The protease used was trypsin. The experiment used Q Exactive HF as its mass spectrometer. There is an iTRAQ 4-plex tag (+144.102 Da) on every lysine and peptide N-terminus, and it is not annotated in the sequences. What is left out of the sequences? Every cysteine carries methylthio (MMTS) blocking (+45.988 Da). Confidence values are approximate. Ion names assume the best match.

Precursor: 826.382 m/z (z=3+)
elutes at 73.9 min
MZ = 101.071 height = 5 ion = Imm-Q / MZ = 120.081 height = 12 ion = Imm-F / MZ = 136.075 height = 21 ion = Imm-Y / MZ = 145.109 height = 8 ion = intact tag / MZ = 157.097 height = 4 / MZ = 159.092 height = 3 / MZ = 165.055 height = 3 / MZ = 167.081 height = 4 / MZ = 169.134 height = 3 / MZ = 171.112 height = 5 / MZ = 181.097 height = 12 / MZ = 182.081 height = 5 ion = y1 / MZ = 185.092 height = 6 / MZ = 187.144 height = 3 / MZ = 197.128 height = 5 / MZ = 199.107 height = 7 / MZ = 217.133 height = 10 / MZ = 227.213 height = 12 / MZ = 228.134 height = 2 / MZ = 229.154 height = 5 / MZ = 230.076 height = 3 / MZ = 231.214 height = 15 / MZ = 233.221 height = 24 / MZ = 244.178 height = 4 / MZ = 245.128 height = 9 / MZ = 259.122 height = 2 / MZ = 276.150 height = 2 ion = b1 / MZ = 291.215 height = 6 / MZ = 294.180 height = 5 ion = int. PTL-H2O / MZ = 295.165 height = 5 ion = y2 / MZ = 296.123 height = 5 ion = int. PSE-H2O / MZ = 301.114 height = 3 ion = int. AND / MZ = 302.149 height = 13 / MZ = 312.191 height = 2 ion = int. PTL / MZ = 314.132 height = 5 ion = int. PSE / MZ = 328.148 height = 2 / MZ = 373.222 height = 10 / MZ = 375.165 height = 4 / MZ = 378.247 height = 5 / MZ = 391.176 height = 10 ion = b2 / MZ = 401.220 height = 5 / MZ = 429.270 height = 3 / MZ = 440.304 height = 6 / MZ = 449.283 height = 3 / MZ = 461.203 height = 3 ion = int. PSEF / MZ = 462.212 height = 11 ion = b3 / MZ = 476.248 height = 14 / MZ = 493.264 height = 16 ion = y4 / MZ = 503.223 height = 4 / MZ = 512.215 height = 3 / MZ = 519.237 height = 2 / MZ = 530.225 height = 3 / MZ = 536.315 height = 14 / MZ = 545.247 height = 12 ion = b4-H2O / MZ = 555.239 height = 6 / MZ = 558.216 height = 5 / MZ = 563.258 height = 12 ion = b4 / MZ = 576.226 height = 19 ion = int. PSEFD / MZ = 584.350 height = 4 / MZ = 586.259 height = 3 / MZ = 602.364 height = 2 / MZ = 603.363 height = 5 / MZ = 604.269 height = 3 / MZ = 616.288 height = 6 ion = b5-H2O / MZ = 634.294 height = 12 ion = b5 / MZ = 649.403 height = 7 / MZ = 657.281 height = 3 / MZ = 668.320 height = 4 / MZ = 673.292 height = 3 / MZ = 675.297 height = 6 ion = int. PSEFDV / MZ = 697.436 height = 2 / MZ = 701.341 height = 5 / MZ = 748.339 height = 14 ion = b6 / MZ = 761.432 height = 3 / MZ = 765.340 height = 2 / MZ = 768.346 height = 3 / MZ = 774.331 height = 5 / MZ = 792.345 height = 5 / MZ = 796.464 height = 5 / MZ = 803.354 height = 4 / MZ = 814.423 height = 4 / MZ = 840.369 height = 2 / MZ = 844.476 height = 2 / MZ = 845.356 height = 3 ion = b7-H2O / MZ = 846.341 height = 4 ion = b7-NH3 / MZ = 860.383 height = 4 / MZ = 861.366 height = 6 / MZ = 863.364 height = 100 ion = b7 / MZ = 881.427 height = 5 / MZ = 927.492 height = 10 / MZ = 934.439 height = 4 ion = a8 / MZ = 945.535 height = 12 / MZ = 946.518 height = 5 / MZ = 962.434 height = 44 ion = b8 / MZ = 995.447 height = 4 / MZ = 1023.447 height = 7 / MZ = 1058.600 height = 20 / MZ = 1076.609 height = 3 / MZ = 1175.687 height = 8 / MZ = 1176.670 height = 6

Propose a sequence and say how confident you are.
MDATANDVPSEFDVQGYPTLY
Probability: 0.99
Alternatives: none close

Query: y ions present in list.
y1, y2 and y4.

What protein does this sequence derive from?
Protein disulfide-isomerase (TRITD_4Bv1G037520, A0A9R0SXF5, Triticum turgidum), residues 441 to 461; the same sequence is also encoded elsewhere (other genes: 11).

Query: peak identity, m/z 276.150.
The annotation at m/z 276.150 is b1, which stands for the first residue (M), charge 1+.

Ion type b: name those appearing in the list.
b1, b2, b3, b4, b5, b6, b7 and b8.